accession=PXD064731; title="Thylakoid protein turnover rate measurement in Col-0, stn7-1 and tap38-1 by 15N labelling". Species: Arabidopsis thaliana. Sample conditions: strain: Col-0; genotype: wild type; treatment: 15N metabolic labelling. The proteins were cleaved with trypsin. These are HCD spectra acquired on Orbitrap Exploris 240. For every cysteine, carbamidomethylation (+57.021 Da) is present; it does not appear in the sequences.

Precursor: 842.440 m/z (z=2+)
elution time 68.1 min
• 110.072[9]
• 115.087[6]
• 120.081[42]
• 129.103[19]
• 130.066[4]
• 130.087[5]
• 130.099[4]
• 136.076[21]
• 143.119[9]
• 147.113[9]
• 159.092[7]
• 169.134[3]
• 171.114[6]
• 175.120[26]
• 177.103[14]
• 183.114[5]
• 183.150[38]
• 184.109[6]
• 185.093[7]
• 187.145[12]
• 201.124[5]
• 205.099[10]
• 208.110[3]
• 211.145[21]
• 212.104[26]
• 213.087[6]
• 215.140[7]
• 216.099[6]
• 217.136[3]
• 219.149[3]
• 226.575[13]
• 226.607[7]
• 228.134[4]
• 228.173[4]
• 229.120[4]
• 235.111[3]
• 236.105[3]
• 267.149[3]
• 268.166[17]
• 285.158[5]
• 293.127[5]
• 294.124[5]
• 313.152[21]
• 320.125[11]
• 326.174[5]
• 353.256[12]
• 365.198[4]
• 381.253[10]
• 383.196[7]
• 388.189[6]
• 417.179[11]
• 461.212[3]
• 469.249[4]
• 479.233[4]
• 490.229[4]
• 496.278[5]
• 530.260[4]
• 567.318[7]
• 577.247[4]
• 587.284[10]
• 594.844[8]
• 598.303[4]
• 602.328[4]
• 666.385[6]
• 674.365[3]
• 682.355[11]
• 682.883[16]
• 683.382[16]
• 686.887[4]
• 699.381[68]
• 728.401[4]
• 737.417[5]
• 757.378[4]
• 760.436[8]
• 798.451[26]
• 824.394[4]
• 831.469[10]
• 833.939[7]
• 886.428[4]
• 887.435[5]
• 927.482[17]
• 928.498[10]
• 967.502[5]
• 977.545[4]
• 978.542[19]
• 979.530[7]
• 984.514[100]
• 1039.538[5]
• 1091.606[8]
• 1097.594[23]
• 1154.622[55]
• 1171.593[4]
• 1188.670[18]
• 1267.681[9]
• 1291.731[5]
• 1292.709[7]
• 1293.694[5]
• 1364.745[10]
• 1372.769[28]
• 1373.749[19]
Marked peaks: 175.12: y1; 602.33: y5; 699.38: y6; 798.45: y7; 927.48: y8; 984.51: y9; 1097.59: y10; 1154.62: y11; 1364.75: y13; 682.88: y13^2+; 205.10: b2; 320.13: b3; 417.18: b4; 530.26: b5; 587.28: b6; 886.43: b9; 674.37: y13-NH3^2+; 682.36: b7-H2O; 967.50: b10-H2O; 177.10: a2; 833.94: precursor-NH3^2+; 143.12: LG-CO internal; 171.11: LG internal; 183.15: PL-CO internal; 185.09: DP-CO internal; 201.12: EV-CO internal; 211.15: PL internal; 213.09: DP internal; 228.13: NL internal; 229.12: EV internal; 268.17: PLG internal; 326.17: DPL internal; 381.25: PLGL internal; 383.20: DPLG internal; 567.32: PLGLGE internal; 120.08: imm F; 683.38: y13^2+ isotope
Rank 1: GFDPLGLGEVPANLER
Probability: 0.99
Modifications: none; Theoretical neutral mass: 1682.8628 Da; Cleavages seen: 11 of 15; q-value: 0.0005; Organism: Arabidopsis thaliana; Residues whose order the peaks leave open: G1-F2, A12-E15